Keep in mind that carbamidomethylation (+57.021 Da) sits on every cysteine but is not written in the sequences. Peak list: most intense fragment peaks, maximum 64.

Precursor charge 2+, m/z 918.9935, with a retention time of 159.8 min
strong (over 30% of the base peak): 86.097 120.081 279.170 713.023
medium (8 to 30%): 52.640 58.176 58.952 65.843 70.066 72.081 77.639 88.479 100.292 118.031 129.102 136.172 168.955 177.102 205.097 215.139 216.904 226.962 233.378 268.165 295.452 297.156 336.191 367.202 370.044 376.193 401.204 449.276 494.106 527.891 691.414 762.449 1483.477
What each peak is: 72.08 (immonium V) | 86.10 (immonium L/I) | 120.08 (immonium F) | 177.10 (int(GF-28)) | 205.10 (int(GF)) | 215.14 (b2) | 268.17 (b3-18) | 279.17 (y2) | 336.19 (y3) | 401.20 (b4) | 449.28 (y4) | 691.41 (y6) | 762.45 (y7)
Hits:
  LTADFDALEVANKIGFI, 0.90
Chemical formula: C85H133N19O26; Calculated mass: 1835.9669 Da; Precursor error: +3.0 ppm; Explained intensity: 55%; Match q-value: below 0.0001; Neutral mass: 1835.972 Da

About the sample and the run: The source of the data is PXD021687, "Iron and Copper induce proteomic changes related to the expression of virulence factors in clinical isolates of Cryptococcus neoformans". The sample was prepared from Cryptococcus neoformans VNI. Sample details: strain: clinical isolate 2807 (VNI); material: cytoplasmic protein extract of yeast cells; medium: minimal medium. The peptides come from proteins digested with trypsin. Acquisition was done on Q Exactive HF.